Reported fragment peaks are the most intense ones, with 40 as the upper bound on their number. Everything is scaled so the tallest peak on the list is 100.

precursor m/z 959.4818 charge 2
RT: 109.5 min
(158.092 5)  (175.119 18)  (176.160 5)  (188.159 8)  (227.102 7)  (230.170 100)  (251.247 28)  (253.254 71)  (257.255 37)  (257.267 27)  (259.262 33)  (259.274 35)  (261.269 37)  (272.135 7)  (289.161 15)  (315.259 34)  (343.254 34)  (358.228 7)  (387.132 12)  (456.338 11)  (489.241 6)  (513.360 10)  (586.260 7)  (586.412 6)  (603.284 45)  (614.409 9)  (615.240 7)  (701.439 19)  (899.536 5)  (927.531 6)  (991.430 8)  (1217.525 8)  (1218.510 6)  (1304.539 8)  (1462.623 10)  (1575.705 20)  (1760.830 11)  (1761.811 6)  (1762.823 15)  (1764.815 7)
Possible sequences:
1. (+229.16)-ILGTSPEC(+57.02)IDNAENR, 99%
Molecular formula: C76[13C]4H133N22[15N]O29S | Explained intensity: 54% | Cleavages seen: 10 of 14 | Protein: Multifunctional protein CAD (MGAL_10B027327, A0A8B6FPV1) | Organism: Mytilus galloprovincialis | Order not shown by the fragments: P6-E7, C8-D10, A12-E13
Identified fragments: 158.092 -> y1-NH3, 175.119 -> y1, 230.170 -> intact tag, 272.135 -> y2-NH3, 289.161 -> y2, 315.259 -> a1, 343.254 -> b1, 387.132 -> internal PEC(+57.02), 456.338 -> b2, 489.241 -> y4, 513.360 -> b3, 586.260 -> y5-NH3, 586.412 -> a4, 603.284 -> y5, 614.409 -> b4, 615.240 -> internal PEC(+57.02)ID, 701.439 -> b5, 899.536 -> a7, 927.531 -> b7, 991.430 -> y8, 1217.525 -> y10, 1462.623 -> y13, 1575.705 -> y14

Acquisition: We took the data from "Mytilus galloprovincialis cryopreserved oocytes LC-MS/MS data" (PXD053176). organism=Mytilus galloprovincialis. The study tests how two cryoprotectants, dimethyl sulfoxide and ethylene glycol, affect Mediterranean mussel oocytes, either alone with flash freezing or followed by monitored slow freezing, against seawater controls. Oocytes from four females were split into five treatments. The 20 samples were TMT-labelled and pooled, so each run holds a mix of conditions. Conditions of this sample: material: oocytes; multiplexed conditions: seawater control, DMSO 1.5 M, ethylene glycol 1.5 M, each cryoprotectant with flash freezing or monitored slow freezing; fraction: 3. The protease here was trypsin. Recorded on LTQ Orbitrap Elite.